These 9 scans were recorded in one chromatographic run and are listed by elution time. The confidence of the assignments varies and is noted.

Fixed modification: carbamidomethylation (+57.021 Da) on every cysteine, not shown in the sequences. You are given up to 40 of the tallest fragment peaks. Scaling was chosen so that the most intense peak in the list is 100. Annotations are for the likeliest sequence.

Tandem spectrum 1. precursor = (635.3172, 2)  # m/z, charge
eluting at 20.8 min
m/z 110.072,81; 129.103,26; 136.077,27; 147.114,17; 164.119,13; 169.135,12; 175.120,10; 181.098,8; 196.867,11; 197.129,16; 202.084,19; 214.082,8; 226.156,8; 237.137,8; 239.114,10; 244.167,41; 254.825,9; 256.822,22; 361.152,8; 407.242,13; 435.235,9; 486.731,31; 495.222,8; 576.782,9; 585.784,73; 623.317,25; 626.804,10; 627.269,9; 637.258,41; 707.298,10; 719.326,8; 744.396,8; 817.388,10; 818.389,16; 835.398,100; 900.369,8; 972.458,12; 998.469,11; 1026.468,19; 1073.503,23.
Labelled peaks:
immonium H 110.072
y1-H2O 129.103
y1 147.114
a2 169.135
b2 197.129
y2-H2O 226.156
TH internal 239.114
y2 244.167
a4 407.242
b4 435.235
y8^2+ 486.731
y10-H2O^2+ 576.782
y10^2+ 585.784
precursor-NH3^2+ 626.804
y7-H2O 817.388
y7 835.398
y8 972.458
a9 998.469
b9 1026.468
y9 1073.503
Best candidate: VPTHPDTQQPK plus a sodium ion in place of a proton (+21.982 Da), site not determined - fairly confident, 90%
Protein match: RRM domain-containing protein (CAALFM_C100160CA, Q5AB84); Protein positions: 301-311; Observed mass: 1268.620 Da

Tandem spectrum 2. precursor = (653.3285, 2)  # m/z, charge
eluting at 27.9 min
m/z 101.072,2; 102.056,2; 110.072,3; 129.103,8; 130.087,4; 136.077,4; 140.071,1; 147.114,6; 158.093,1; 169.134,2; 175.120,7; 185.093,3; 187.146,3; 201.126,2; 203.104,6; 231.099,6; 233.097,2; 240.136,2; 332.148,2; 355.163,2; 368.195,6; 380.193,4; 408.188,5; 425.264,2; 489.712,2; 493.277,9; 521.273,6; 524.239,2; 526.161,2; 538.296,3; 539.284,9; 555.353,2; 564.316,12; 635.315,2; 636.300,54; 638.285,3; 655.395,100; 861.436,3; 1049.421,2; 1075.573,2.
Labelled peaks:
immonium E 102.056
y1-H2O 129.103
y1-NH3 130.087
y1 147.114
a2 203.104
b2 231.099
b3 332.148
y7 861.436
y9 1075.573
Best candidate: TETIDNKDIEK - tentative, 55%; anything else - tentative, 45%
Observed mass: 1304.642 Da

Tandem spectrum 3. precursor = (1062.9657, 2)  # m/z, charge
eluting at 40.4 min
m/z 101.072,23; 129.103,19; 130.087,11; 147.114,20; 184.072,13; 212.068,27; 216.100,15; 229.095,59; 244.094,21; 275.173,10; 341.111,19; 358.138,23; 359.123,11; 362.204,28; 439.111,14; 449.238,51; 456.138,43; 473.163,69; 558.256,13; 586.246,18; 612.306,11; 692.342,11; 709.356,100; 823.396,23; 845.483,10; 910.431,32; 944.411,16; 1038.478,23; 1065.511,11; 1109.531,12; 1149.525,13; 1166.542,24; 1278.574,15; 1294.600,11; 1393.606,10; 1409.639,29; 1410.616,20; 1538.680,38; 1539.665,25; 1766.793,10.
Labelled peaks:
immonium Q 101.072
y1-H2O 129.103
y1-NH3 130.087
y1 147.114
b2-NH3 212.068
QS internal 216.100
b2 229.095
NE internal 244.094
y2 275.173
b3-NH3 341.111
b3 358.138
NED internal 359.123
y3 362.204
y4 449.238
b4-NH3 456.138
b4 473.163
a5 558.256
b5 586.246
y5 612.306
y6 709.356
y7 823.396
y8 910.431
y10-NH3 1149.525
y10 1166.542
y11 1294.600
y12 1409.639
y13 1538.680
y15 1766.793
Best candidate: NNEDIEDQQQSNPYSSQK at M+1 - confident, 99%
Cleavages seen: 15 of 17; Protein match: GTP-binding protein RHO3 (RHO3, A0A1D8PH96); Protein positions: 130-147; Observed mass: 2123.917 Da (M+1 peak)

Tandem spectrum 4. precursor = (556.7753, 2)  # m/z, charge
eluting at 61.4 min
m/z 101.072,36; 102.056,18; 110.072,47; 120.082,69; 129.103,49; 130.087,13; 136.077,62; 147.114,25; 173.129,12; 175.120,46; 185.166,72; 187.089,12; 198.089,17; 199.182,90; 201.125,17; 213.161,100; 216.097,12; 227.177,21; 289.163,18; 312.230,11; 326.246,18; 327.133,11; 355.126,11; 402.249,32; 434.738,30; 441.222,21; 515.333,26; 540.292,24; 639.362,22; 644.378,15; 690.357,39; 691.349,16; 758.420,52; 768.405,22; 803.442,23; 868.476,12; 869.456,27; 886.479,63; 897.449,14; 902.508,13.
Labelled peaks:
immonium E 102.056
immonium H 110.072
y1 175.120
b3-H2O 198.089
b3 216.097
b4-H2O 327.133
y3 441.222
y4 540.292
y5 639.362
y6 768.405
y7 897.449
Best candidate: GGTEEVVHER - confident, 99%
Precursor error: +9.2 ppm; Cleavages seen: 6 of 9; Protein match: Ketol-acid reductoisomerase, mitochondrial (ILV5, A0A1D8PPG7); Protein positions: 60-69; Observed mass: 1111.536 Da

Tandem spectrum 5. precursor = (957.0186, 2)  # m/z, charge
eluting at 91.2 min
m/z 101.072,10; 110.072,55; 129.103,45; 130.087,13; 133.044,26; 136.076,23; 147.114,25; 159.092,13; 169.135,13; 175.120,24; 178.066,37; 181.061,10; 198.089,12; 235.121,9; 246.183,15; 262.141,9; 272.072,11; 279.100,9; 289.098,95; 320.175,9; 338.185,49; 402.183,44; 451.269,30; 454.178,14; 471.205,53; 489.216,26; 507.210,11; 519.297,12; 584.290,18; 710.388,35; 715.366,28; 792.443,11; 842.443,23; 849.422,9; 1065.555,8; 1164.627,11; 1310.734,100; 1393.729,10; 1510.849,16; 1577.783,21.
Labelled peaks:
immonium Q 101.072
y1-H2O 129.103
y1-NH3 130.087
a1 133.044
y1 147.114
y2 246.183
b2-NH3 272.072
b2 289.098
b3 402.183
b4-H2O 471.205
b4 489.216
y4 519.297
b5-H2O 584.290
y11 1310.734
b12 1393.729
y13 1510.849
Best candidate: CQLSIPVVRPQDCLVK at M+1 - fairly confident, 90%
Cleavages seen: 7 of 15; Protein match: Bifunctional glycerol-3-phosphate/glycerone-phosphate O-acyltransferase (SCT1, A0A1D8PJ38); Protein positions: 105-120; Observed mass: 1912.023 Da (M+1 peak)

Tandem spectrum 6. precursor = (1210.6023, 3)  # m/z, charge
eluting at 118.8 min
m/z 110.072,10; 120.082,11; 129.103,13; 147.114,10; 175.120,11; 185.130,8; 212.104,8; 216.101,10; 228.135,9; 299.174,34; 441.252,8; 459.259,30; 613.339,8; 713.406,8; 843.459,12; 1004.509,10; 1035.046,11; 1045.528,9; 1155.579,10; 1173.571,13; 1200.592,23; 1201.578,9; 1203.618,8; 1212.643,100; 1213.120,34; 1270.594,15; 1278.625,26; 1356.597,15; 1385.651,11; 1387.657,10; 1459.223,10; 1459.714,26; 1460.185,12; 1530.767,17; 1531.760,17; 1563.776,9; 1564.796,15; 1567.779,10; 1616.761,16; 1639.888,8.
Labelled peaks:
immonium F 120.082
y1-H2O 129.103
y1 147.114
b2 185.130
b3 299.174
y4-H2O 441.252
y4 459.259
b6 613.339
y18^2+ 1035.046
b21^2+ 1200.592
y22^2+ 1278.625
y25^2+ 1459.223
y25^2+ M+1 1459.714
y27-H2O^2+ 1563.776
Best candidate: IANVSQVFVDPDCDKPIRDTESQIAEELPNTK at M+1 - fairly confident, 90%
Cleavages seen: 9 of 31; Protein match: Very long-chain fatty acid transport protein (FAT1, Q59NN4); Protein positions: 169-200; Observed mass: 3628.785 Da (M+1 peak)

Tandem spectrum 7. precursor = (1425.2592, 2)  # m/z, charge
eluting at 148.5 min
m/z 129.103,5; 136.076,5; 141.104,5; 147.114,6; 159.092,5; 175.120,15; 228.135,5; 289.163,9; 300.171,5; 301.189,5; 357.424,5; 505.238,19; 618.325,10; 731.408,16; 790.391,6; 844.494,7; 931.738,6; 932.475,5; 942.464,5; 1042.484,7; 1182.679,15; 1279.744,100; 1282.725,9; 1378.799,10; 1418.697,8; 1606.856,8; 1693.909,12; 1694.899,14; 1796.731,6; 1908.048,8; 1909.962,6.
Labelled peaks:
immonium W 159.092
y1 175.120
LN internal 228.135
y2 289.163
b2 300.171
y4 505.238
y5 618.325
y6 731.408
y7 844.494
b9 1042.484
y10 1182.679
y11 1279.744
y12 1378.799
y15 1693.909
y15 M+1 1694.899
y17 1908.048
Best candidate: IWNDLNNATLSNNVPPQLLLLSENR at M+1 - fairly confident, 90%
Cleavages seen: 13 of 24; Protein match: Pho91p (PHO91, Q59VZ6); Protein positions: 215-239; Observed mass: 2848.504 Da (M+1 peak)

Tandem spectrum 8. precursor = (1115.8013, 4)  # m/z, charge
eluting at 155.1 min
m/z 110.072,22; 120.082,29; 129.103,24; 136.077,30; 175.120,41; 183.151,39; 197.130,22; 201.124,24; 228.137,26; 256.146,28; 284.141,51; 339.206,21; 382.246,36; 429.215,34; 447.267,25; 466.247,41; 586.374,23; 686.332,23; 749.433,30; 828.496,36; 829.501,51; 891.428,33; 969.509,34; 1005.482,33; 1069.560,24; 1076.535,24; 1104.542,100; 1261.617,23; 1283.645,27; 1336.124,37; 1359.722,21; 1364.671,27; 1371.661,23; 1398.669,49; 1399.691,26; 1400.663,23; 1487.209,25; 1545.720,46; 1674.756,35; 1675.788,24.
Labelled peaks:
immonium H 110.072
immonium F 120.082
immonium Y 136.077
y1 175.120
PIQ internal 339.206
y5 686.332
b8 1005.482
b9 1104.542
y22^2+ 1336.124
b35^3+ 1399.691
Best candidate: LEDNRVDYVPWVTISPIQLQDNDEIDEPVHLEYNFSR at M+2 - tentative, 50%; anything else - tentative, 50%
Observed mass: 4459.176 Da (M+2 peak)

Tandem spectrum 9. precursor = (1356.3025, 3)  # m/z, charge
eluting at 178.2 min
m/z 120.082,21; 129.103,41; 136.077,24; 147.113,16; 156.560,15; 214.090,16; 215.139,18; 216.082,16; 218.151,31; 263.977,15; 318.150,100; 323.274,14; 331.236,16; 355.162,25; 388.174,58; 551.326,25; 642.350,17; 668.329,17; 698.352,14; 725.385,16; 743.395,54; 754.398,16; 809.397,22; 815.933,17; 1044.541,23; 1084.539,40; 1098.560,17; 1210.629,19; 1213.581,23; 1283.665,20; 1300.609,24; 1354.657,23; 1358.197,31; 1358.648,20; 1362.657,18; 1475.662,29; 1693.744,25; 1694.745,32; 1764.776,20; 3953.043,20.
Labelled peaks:
y1-H2O 129.103
y1 147.113
y3 331.236
b15-H2O^2+ 809.397
b12 1354.657
b25^2+ 1358.648
y16 1693.744
y16 M+1 1694.745
Best candidate: DENERASIHSKSAPISISSHPEDLDDENMGSNNSAALK at M+1 - tentative, 55%; anything else - tentative, 45%
Observed mass: 4065.886 Da (M+1 peak)

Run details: The sample was taken from Candida albicans. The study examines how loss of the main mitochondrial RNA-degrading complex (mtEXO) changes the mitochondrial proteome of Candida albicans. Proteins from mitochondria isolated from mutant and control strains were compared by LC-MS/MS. Experimental condition: material: isolated mitochondria; extract: FASP trypsin digest. For digestion, trypsin was used. Measured on LTQ Orbitrap Elite (HCD).